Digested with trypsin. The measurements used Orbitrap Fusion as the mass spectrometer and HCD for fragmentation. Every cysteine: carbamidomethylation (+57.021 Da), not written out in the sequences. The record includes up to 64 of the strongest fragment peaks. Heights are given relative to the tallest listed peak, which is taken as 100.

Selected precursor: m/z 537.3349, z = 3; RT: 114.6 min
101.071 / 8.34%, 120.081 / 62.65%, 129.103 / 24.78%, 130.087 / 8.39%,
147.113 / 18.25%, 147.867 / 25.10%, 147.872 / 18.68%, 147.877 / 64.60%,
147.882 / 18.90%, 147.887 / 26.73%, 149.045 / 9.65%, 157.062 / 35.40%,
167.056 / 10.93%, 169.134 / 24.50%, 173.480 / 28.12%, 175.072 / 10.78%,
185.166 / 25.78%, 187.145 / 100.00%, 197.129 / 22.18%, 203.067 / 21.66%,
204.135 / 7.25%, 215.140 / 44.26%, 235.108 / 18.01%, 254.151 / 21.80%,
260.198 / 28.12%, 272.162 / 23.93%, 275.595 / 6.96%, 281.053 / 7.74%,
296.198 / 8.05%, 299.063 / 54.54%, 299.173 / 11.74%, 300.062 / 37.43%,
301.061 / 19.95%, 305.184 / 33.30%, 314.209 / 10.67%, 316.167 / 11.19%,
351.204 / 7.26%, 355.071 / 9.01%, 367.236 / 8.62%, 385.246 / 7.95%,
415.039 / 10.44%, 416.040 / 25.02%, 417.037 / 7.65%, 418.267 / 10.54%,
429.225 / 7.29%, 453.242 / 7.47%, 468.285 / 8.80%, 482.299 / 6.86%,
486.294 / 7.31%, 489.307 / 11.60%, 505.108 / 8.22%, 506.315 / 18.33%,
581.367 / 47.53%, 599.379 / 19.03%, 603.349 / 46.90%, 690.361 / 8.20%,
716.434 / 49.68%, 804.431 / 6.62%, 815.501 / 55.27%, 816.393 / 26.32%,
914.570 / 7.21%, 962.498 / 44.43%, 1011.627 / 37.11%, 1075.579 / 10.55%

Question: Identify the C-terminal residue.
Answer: That is lysine (K).

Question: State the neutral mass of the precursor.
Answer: Mass (neutral) 1608.983 Da, computed as (m/z − 1.00728) × 3.

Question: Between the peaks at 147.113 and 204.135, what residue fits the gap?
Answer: The peaks are 57.022 apart, matching glycine (G) with residue mass 57.021.

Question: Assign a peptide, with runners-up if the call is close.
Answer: TLVATLPVVLNALTGK
How sure: 99%

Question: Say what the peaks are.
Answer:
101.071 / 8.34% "unknown", 120.081 / 62.65% "unknown", 129.103 / 24.78% "y(1)-H2O", 130.087 / 8.39% "y(1)-NH3",
147.113 / 18.25% "y(1)", 147.867 / 25.10% "unknown", 147.872 / 18.68% "unknown", 147.877 / 64.60% "unknown",
147.882 / 18.90% "unknown", 147.887 / 26.73% "unknown", 149.045 / 9.65% "unknown", 157.062 / 35.40% "unknown",
167.056 / 10.93% "unknown", 169.134 / 24.50% "unknown", 173.480 / 28.12% "unknown", 175.072 / 10.78% "unknown",
185.166 / 25.78% "unknown", 187.145 / 100.00% "a(2)", 197.129 / 22.18% "b(2)-H2O", 203.067 / 21.66% "unknown",
204.135 / 7.25% "y(2)", 215.140 / 44.26% "b(2)", 235.108 / 18.01% "unknown", 254.151 / 21.80% "internal-VAT-H2O",
260.198 / 28.12% "unknown", 272.162 / 23.93% "internal-VAT", 275.595 / 6.96% "unknown", 281.053 / 7.74% "unknown",
296.198 / 8.05% "b(3)-H2O", 299.063 / 54.54% "unknown", 299.173 / 11.74% "internal-LNA", 300.062 / 37.43% "unknown",
301.061 / 19.95% "unknown", 305.184 / 33.30% "y(3)", 314.209 / 10.67% "b(3)", 316.167 / 11.19% "unknown",
351.204 / 7.26% "unknown", 355.071 / 9.01% "unknown", 367.236 / 8.62% "b(4)-H2O", 385.246 / 7.95% "b(4)",
415.039 / 10.44% "unknown", 416.040 / 25.02% "unknown", 417.037 / 7.65% "unknown", 418.267 / 10.54% "y(4)",
429.225 / 7.29% "unknown", 453.242 / 7.47% "unknown", 468.285 / 8.80% "b(5)-H2O", 482.299 / 6.86% "unknown",
486.294 / 7.31% "b(5)", 489.307 / 11.60% "y(5)", 505.108 / 8.22% "unknown", 506.315 / 18.33% "y(10)++",
581.367 / 47.53% "b(6)-H2O", 599.379 / 19.03% "b(6)", 603.349 / 46.90% "y(6)", 690.361 / 8.20% "unknown",
716.434 / 49.68% "y(7)", 804.431 / 6.62% "unknown", 815.501 / 55.27% "y(8)", 816.393 / 26.32% "unknown",
914.570 / 7.21% "y(9)", 962.498 / 44.43% "unknown", 1011.627 / 37.11% "y(10)", 1075.579 / 10.55% "unknown"